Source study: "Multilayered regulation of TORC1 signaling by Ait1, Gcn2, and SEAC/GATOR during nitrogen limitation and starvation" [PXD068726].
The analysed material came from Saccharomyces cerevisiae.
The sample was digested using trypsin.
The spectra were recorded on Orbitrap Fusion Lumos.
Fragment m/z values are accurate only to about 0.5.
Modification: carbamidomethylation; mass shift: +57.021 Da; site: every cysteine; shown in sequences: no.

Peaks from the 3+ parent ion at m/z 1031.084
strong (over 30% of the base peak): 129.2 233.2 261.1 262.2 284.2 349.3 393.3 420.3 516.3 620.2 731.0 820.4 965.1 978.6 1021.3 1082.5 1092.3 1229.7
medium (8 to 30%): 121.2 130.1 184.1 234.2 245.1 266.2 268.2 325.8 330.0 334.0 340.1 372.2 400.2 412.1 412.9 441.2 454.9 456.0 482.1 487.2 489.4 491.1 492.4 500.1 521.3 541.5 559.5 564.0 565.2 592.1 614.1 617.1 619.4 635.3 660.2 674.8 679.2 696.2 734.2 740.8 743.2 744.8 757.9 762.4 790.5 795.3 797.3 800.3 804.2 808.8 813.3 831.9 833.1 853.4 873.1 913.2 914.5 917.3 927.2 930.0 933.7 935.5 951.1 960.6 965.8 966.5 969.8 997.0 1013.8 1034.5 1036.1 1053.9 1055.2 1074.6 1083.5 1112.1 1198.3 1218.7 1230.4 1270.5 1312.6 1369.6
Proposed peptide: FIEAT[+79.9663]KESDEDSDADEFFDAEEAASDK
Estimated confidence: 40%
Next best: FIEATKES[+79.9663]DEDSDADEFFDAEEAASDK, 35%; FIEATKESDEDS[+79.9663]DADEFFDAEEAASDK, 10%
Positional isomers that this scan does not fully resolve.
Species: Saccharomyces cerevisiae
What each peak is under the best match:
- y1-H2O, 129.2
- a2, 233.2
- b2, 261.1
- y3, 349.3
- b3-H2O, 372.2
- y4, 420.3
- y5, 491.1
- y6, 620.2
- y8, 820.4
- y9, 935.5
- y10, 1082.5
- y11, 1229.7
- b10, 1230.4